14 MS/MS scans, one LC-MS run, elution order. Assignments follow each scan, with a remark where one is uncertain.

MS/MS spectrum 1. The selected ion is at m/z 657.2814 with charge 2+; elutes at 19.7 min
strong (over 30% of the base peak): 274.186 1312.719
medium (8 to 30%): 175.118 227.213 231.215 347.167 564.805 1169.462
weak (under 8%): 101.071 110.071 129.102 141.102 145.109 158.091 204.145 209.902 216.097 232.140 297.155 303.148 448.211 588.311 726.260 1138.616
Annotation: {"tag ion": 145.109, "y1-NH3": 158.091, "y1": 175.118, "a1": 204.145, "b1": 232.140, "y2": 274.186, "b2": 347.167, "b3": 448.211, "y6": 588.311, "b5": 726.260}
Ranking:
1) [iTRAQ4plex]-SDTC[Methylthio]EAAGDVR	good
Mods: an iTRAQ 4-plex tag on the N-terminus and methylthio (MMTS) blocking on C4 | Molecular formula: C47[13C]3H84N15[15N]O21S2 | Error: -2.0 ppm | Stretches of unproven order: C4-E5, A6-D9

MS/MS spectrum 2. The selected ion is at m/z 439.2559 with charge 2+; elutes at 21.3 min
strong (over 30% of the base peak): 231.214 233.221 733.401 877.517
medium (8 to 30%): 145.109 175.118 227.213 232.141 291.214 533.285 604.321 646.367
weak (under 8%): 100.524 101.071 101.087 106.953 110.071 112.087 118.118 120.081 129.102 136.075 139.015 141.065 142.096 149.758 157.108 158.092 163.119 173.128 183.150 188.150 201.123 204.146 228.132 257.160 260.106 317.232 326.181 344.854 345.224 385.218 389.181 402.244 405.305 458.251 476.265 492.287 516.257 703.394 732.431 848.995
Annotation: {"imm(R-NH3)": 112.087, "tag ion": 145.109, "y1-H2O": 157.108, "y1-NH3": 158.092, "y1": 175.118, "a1": 204.146, "int GAV": 228.132, "b1": 232.141, "y2-NH3": 257.160, "int MGA": 260.106, "a2": 317.232, "b2": 345.224, "y4-NH3": 385.218, "y4": 402.244, "b3-H2O": 458.251, "b3": 476.265, "y5-NH3": 516.257, "b4": 533.285, "b5": 604.321, "y6": 646.367, "b6": 703.394}
Ranking:
1) [iTRAQ4plex]-SLMGAVR	good
Mods: an iTRAQ 4-plex tag on the N-terminus | Molecular formula: C34[13C]3H68N11[15N]O10S | Error: -0.1 ppm | Stretches of unproven order: none

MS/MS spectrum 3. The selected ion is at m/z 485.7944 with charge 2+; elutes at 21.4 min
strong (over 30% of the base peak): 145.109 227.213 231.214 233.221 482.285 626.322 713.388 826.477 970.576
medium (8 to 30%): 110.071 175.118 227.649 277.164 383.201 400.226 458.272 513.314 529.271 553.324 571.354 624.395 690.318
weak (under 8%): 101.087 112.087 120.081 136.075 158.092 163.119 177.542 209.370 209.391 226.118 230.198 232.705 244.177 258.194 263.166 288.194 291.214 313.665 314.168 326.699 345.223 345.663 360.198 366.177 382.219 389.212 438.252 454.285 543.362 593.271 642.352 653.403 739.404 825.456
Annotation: {"imm(R-NH3)": 112.087, "tag ion": 145.109, "y1-NH3": 158.092, "y1": 175.118, "a1": 230.198, "b1": 258.194, "int AEI": 314.168, "y3-H2O": 382.219, "y3-NH3": 383.201, "y3": 400.226, "b3": 458.272, "y4": 513.314, "a4": 543.362, "b4": 571.354, "y5": 642.352, "y6": 713.388, "p": 970.576}
Ranking:
1) [iTRAQ4plex]-IAEIPQR	tentative
2) [iTRAQ4plex]-LAELPQR	tentative
These differ only by I and L, which have the same mass.

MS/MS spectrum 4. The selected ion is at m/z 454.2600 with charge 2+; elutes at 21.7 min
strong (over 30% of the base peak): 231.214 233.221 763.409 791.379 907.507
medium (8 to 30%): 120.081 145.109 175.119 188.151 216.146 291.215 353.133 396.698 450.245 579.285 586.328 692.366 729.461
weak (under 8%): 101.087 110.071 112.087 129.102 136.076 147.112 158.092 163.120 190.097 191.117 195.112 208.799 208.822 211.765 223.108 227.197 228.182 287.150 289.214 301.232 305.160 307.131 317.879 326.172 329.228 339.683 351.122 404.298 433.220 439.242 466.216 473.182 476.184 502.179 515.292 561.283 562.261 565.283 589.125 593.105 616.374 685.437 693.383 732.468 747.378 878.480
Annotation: {"imm(R-NH3)": 112.087, "imm(F)": 120.081, "tag ion": 145.109, "y1-NH3": 158.092, "y1": 175.119, "a1": 188.151, "b1": 216.146, "a2": 301.232, "y2-NH3": 305.160, "b2": 329.228, "y4-NH3": 433.220, "y4": 450.245, "b4": 515.292, "y5-H2O": 561.283, "y5-NH3": 562.261, "y5": 579.285, "b5": 586.328, "y6": 692.366, "p": 907.507}
Ranking:
1) [iTRAQ4plex]-AIEGAFR	good
Mods: an iTRAQ 4-plex tag on the N-terminus | Molecular formula: C38[13C]3H66N11[15N]O11 | Error: +1.0 ppm | Stretches of unproven order: none

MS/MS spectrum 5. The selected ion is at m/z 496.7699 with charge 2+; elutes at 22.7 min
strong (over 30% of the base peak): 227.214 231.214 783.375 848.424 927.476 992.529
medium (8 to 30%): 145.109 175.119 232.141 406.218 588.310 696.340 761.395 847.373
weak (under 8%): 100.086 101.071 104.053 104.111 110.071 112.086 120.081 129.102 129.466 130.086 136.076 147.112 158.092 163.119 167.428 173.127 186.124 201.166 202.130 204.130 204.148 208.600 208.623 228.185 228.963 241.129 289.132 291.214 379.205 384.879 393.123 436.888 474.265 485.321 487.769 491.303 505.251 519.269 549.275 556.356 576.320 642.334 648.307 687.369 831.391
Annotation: {"imm(M)": 104.053, "imm(R-NH3)": 112.086, "tag ion": 145.109, "y1-NH3": 158.092, "y1": 175.119, "a1": 204.148, "b1": 232.141, "y2-NH3": 289.132, "b3": 474.265, "y4": 519.269, "b4": 588.310, "y5": 648.307, "b5": 687.369, "y6": 761.395, "p": 992.529}
Ranking:
1) [iTRAQ4plex]-SLENVMR	good
Mods: an iTRAQ 4-plex tag on the N-terminus | Molecular formula: C38[13C]3H73N12[15N]O13S | Error: +1.0 ppm | Stretches of unproven order: none

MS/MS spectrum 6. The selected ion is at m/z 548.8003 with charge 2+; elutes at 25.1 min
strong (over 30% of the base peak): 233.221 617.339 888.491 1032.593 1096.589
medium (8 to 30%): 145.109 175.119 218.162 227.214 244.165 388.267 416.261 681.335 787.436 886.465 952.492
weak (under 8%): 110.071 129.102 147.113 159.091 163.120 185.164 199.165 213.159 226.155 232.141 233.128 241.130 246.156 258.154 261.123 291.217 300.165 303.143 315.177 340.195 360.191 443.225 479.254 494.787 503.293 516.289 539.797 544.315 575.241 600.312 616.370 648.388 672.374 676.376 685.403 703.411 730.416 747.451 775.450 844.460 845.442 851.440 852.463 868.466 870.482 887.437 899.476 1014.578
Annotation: {"tag ion": 145.109, "y1": 175.119, "a1": 218.162, "b1": 246.156, "y2-CH4SO": 258.154, "a3": 388.267, "b3": 416.261, "p-H2O²⁺": 539.797, "y5-CH4SO": 617.339, "b5": 676.376, "y5": 681.335, "a6": 747.451, "b6": 775.450, "y7": 851.440, "p": 1096.589}
Ranking:
1) [iTRAQ4plex]-TGLPYVM[Oxidation]R	tentative

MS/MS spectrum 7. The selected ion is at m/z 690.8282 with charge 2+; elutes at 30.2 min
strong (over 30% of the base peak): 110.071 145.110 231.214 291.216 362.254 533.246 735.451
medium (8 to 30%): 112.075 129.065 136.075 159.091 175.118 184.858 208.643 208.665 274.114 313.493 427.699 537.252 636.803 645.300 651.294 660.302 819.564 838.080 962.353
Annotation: no assignments
Ranking: no confident match

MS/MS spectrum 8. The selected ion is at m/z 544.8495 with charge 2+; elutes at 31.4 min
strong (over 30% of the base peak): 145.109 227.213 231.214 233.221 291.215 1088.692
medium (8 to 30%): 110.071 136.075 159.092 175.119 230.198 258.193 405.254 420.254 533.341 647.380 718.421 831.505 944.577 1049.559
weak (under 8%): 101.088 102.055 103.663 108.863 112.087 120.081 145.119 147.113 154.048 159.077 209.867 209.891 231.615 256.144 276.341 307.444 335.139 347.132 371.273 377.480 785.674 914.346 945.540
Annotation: {"imm(E)": 102.055, "tag ion": 145.109, "a1": 230.198, "b1": 258.193, "y1": 291.215, "b2": 371.273, "y2": 420.254, "y3": 533.341, "y4": 647.380, "y5": 718.421, "y6": 831.505, "p": 1088.692}
Ranking:
1) [iTRAQ4plex]-LIANLEK[iTRAQ4plex]	tentative
2) [iTRAQ4plex]-LLANIEK[iTRAQ4plex]	tentative
These differ only by I and L, which have the same mass.

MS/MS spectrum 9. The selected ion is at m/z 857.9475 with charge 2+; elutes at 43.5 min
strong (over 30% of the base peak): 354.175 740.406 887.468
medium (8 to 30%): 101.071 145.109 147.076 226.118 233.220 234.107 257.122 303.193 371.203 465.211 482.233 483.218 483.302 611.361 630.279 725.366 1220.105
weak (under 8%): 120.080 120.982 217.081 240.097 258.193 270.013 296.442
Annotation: no assignments
Ranking: no reliable match

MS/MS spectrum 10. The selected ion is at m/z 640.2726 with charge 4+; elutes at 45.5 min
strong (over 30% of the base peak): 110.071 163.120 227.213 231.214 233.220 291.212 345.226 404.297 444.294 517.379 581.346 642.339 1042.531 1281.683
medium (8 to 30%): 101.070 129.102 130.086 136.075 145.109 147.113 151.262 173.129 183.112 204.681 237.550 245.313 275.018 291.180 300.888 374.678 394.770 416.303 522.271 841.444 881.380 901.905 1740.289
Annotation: no assignments
Ranking: unidentified

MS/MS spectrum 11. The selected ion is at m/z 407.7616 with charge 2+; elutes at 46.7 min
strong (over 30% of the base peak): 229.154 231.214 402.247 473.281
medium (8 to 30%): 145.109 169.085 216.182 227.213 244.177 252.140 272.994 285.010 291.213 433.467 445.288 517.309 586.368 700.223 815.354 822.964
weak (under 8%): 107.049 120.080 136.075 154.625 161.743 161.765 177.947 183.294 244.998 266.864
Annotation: no assignments
Ranking: no reliable match

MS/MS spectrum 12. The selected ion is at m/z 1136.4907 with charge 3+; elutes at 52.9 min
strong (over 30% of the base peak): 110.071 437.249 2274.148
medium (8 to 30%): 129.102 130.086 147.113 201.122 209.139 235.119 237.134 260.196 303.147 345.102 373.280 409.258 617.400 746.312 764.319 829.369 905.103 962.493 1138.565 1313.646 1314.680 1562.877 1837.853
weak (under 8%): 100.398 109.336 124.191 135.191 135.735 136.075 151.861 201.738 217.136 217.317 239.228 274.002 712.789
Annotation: no assignments
Ranking: no confident match

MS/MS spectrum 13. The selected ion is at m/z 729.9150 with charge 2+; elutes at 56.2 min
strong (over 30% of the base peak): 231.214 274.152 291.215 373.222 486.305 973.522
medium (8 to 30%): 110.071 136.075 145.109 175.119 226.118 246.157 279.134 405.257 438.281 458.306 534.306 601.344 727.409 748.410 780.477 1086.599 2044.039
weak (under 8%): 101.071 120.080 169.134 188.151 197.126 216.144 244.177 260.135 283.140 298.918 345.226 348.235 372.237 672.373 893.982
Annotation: {"imm(Q)": 101.071, "imm(F)": 120.080, "imm(Y)": 136.075, "tag ion": 145.109, "int PQ": 226.118, "a1": 246.157, "b1": 274.152, "y1": 291.215, "a2": 345.226, "b2": 373.222, "y2": 438.281, "a3": 458.306, "b3": 486.305, "y3": 601.344, "y4": 748.410, "y6": 973.522, "y7": 1086.599}
Ranking:
1) [iTRAQ4plex]-EVIPQFYFK[iTRAQ4plex]	firm
Mods: an iTRAQ 4-plex tag on the N-terminus and an iTRAQ 4-plex tag on K9 | Molecular formula: C67[13C]6H107N13[15N]2O16 | Error: -0.5 ppm | Stretches of unproven order: P4-Q5

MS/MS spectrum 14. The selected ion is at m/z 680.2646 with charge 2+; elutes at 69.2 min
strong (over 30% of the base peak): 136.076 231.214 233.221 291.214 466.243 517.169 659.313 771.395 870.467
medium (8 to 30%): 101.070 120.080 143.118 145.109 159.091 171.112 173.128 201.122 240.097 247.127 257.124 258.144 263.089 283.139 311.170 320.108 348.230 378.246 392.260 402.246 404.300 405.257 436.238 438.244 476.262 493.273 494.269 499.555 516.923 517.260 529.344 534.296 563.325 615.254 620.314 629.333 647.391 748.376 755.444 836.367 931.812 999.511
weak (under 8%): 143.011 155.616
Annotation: no assignments
Ranking: unidentified

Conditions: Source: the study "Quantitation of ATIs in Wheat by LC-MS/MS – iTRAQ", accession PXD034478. Species listed for the study: Triticum aestivum and Triticum turgidum subsp. durum. Proteolysis: trypsin. MS instrument: Q Exactive HF.